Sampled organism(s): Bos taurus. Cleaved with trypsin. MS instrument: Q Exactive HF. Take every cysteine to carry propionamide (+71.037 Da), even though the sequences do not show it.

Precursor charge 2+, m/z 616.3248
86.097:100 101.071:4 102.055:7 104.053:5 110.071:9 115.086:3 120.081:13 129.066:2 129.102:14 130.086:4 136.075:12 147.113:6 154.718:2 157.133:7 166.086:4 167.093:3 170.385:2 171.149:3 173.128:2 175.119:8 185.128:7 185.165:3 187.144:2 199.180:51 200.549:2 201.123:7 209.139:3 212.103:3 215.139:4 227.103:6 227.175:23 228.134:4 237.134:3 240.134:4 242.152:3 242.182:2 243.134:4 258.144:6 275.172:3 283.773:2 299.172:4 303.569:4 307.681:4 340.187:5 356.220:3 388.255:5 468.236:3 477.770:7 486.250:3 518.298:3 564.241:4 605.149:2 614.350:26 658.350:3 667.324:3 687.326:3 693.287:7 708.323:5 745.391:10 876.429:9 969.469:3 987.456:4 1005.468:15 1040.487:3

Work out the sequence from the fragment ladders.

The 2+ precursor at m/z 616.3248 corresponds to a neutral mass of 1230.635 Da.

y ions, from the C-terminus, starting at water plus a proton (19.018):
y1 147.113: +128.095 = K
y2 275.172: +128.059 = Q
y3 388.255: +113.083 = L/I
y5 614.350: +226.095 = a gap consistent with E + P
y6 745.391: +131.041 = M
y7 876.429: +131.038 = M
y8 1005.468: +129.039 = E
Gap between the last y ion and the whole peptide (MH+): 226.17 = possibly L/I + L/I

b ions: N-terminus first, starting mass one proton (1.007):
b2 227.175: +226.168 = possibly L/I + L/I
b3 356.220: +129.045 = E

Partial sequence: [226.168 Da]EMM[226.095 Da]LQK. Leu and Ile weigh the same, so both are written L.

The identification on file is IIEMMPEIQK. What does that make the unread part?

II weighs 226.168, for the gap of 226.168.
PE weighs 226.095, for the gap of 226.095.
Its calculated mass is 1230.635 Da, and the precursor gives 1230.635.

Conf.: very high, 99%
Annotated peaks: 147.113 -> y1 | 275.172 -> y2 | 388.255 -> y3 | 614.350 -> y5 | 307.681 -> y5++ | 745.391 -> y6 | 876.429 -> y7 | 1005.468 -> y8 | 227.175 -> b2 | 356.220 -> b3 | 129.102 -> y1-H2O | 130.086 -> y1-NH3 | 258.144 -> y2-NH3 | 987.456 -> y8-H2O | 199.180 -> a2 | 215.139 -> int. IE-CO | 227.103 -> int. PE | 243.134 -> int. IE | 340.187 -> int. PEI | 86.097 -> L/I immonium | 101.071 -> Q immonium | 102.055 -> E immonium | 104.053 -> M immonium